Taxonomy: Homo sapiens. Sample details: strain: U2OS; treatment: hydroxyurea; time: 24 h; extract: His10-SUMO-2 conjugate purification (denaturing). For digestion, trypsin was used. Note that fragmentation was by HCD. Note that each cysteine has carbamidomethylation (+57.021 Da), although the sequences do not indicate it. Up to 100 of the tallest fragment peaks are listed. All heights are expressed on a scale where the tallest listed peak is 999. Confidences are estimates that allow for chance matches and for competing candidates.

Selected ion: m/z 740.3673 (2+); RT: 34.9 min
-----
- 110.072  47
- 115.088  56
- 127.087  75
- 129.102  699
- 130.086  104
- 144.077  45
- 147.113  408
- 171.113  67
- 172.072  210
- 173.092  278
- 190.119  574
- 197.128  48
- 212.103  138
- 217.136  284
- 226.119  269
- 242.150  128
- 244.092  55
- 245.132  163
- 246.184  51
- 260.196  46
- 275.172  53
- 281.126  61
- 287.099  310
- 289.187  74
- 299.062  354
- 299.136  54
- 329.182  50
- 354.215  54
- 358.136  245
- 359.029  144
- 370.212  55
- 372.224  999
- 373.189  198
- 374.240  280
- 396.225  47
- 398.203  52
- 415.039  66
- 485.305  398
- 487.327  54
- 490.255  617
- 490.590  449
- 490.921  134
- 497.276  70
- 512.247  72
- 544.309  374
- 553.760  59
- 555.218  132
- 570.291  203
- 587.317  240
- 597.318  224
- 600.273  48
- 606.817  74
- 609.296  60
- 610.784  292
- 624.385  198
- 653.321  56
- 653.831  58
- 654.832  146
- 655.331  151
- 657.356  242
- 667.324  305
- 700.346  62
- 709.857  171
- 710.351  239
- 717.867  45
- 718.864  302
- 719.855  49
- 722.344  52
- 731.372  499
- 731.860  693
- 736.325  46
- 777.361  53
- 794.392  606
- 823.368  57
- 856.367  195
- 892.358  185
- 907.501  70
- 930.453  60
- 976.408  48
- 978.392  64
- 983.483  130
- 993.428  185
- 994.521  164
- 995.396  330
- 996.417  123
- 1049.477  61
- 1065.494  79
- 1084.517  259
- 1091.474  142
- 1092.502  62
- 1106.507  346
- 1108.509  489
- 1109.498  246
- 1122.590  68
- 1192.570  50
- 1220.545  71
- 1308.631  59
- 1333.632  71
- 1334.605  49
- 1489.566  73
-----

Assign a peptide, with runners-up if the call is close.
{"[+43.0058]-QDAQSLHGDIPQK": "fairly confident"}

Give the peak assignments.
immonium H: 110.072
y1-H2O: 129.102
y1-NH3: 130.086
a1: 144.077
y1: 147.113
b1: 172.072
y2: 275.172
b2: 287.099
y6 2+: 329.182
y3-H2O: 354.215
b3: 358.136
y3: 372.224
y4: 485.305
b5-H2O: 555.218
y11 2+: 597.318
y12 2+: 654.832
y12 2+ isotope: 655.331
y6: 657.356
b7: 823.368
y8: 907.501
b9-NH3: 978.392
y9: 994.521
b10-NH3: 1091.474
b10: 1108.509
y10: 1122.590

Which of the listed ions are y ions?
y1, y2, y3, y4, y6, y8, y9, y10, y11 and y12.